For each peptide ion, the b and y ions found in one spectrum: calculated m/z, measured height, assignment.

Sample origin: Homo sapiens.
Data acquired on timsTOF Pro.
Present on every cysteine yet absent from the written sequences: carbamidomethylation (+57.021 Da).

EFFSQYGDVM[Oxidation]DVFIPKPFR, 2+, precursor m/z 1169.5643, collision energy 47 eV
277.12 = 63 "b2"
419.24 = 100 "y3"
644.39 = 90 "y5"
757.47 = 78 "y6"
802.34 = 38 "b6"
904.54 = 34 "y7"
974.39 = 44 "b8"
1003.61 = 32 "y8"
1118.64 = 63 "y9"
1335.52 = 15 "b11"
1364.74 = 71 "y11"

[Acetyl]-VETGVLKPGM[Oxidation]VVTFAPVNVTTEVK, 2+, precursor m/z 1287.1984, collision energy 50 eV
476.27 = 75 "y4"
528.27 = 53 "b5"
577.32 = 47 "y5"
641.35 = 100 "b6"
676.39 = 51 "y6"
769.45 = 70 "b7"
790.43 = 32 "y7"
866.50 = 53 "b8"
889.50 = 15 "y8"
986.55 = 41 "y9"
1057.59 = 51 "y10"
1204.66 = 62 "y11"
1268.69 = 59 "b12"
1404.77 = 14 "y13"

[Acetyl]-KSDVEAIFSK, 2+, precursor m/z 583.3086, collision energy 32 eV
234.14 = 40 "y2"
373.17 = 14 "b3"
381.21 = 100 "y3"
472.24 = 21 "b4"
494.30 = 29 "y4"
565.33 = 46 "y5"
601.28 = 28 "b5"
672.32 = 44 "b6"
694.38 = 43 "y6"
785.40 = 62 "b7"
793.45 = 25 "y7"
908.47 = 23 "y8"
932.47 = 31 "b8"
995.50 = 12 "y9"
1019.50 = 20 "b9"

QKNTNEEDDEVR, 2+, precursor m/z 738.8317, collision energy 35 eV
274.19 = 100 "y2"
403.23 = 53 "y3"
518.26 = 69 "y4"
633.28 = 73 "y5"
762.33 = 95 "y6"
891.37 = 38 "y7"
959.41 = 22 "b8"
1005.41 = 20 "y8"
1203.48 = 67 "b10"
1220.50 = 45 "y10"

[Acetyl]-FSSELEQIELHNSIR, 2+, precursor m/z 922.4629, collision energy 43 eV
375.24 = 54 "y3"
489.28 = 43 "y4"
493.19 = 70 "b4"
606.28 = 26 "b5"
626.34 = 100 "y5"
735.32 = 40 "b6"
739.42 = 55 "y6"
863.38 = 56 "b7"
868.46 = 61 "y7"
976.46 = 32 "b8"
981.55 = 68 "y8"
1109.61 = 10 "y9"
1238.65 = 86 "y10"
1351.73 = 10 "y11"
1355.65 = 12 "b11"

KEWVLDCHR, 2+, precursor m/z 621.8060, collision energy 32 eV
258.14 = 31 "b2"
312.18 = 21 "y2"
444.22 = 20 "b3"
472.21 = 68 "y3"
543.29 = 29 "b4"
587.24 = 47 "y4"
656.38 = 16 "b5"
700.32 = 100 "y5"
771.40 = 25 "b6"
799.39 = 20 "y6"
931.43 = 4 "b7"
985.47 = 41 "y7"
1068.49 = 14 "b8"
1114.51 = 11 "y8"

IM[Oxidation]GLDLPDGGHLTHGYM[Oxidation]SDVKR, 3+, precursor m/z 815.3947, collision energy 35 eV
261.13 = 50 "b2"
318.15 = 47 "b3"
402.28 = 36 "y3"
431.23 = 55 "b4"
546.26 = 100 "b5"
561.77 = 40 "b11^2+"
659.34 = 17 "b6"
730.36 = 45 "y12^2+"
751.38 = 8 "y6"
787.38 = 29 "y14^2+"
844.89 = 50 "y15^2+"
871.42 = 18 "b8"
893.42 = 70 "y16^2+"
928.44 = 7 "b9"
949.96 = 17 "y17^2+"
971.46 = 8 "y8"
1007.48 = 41 "y18^2+"
1092.53 = 71 "y20^2+"
1108.52 = 32 "y9"
1166.05 = 29 "y21^2+"

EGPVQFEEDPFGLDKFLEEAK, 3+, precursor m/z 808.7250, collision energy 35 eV
218.15 = 47 "y2"
284.12 = 51 "b3"
347.19 = 35 "y3"
383.19 = 69 "b4"
432.74 = 45 "y7^2+"
476.24 = 15 "y4"
511.25 = 36 "b5"
575.31 = 17 "y10^2+"
589.32 = 46 "y5"
658.32 = 14 "b6"
697.37 = 40 "y12^2+"
736.39 = 32 "y6"
754.89 = 39 "y13^2+"
787.36 = 8 "b7"
819.41 = 69 "y14^2+"
844.89 = 42 "b15^2+"
864.48 = 16 "y7"
883.93 = 79 "y15^2+"
916.40 = 78 "b8"
957.46 = 100 "y16^2+"
979.51 = 38 "y8"
1021.49 = 79 "y17^2+"
1031.43 = 27 "b9"
1071.03 = 36 "y18^2+"
1119.55 = 29 "y19^2+"
1332.57 = 15 "b12"
1393.74 = 7 "y12"
1637.81 = 18 "y14"

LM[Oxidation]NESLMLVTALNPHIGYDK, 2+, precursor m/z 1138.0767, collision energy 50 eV
261.13 = 48 "b2"
375.17 = 39 "b3"
425.20 = 43 "y3"
482.22 = 100 "y4"
504.21 = 59 "b4"
591.24 = 29 "b5"
595.31 = 47 "y5"
704.33 = 37 "b6"
732.37 = 35 "y6"
829.42 = 43 "y7"
835.37 = 66 "b7"
943.46 = 54 "y8"
948.45 = 29 "b8"
1047.52 = 18 "b9"
1056.55 = 30 "y9"
1127.58 = 27 "y10"
1148.57 = 19 "b10"
1219.61 = 9 "b11"
1228.63 = 88 "y11"
1327.70 = 42 "y12"
1446.73 = 27 "b13"

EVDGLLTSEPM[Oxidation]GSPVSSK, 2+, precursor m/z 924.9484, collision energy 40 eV
234.14 = 56 "y2"
321.18 = 60 "y3"
344.15 = 29 "b3"
401.17 = 38 "b4"
420.25 = 60 "y4"
514.25 = 53 "b5"
517.30 = 74 "y5"
604.33 = 75 "y6"
627.33 = 26 "b6"
661.35 = 68 "y7"
728.38 = 41 "b7"
808.39 = 29 "y8"
815.41 = 66 "b8"
905.44 = 100 "y9"
944.46 = 43 "b9"
1034.48 = 31 "y10"
1121.51 = 53 "y11"
1222.56 = 46 "y12"
1332.60 = 27 "b13"
1335.65 = 57 "y13"
1620.78 = 20 "y16"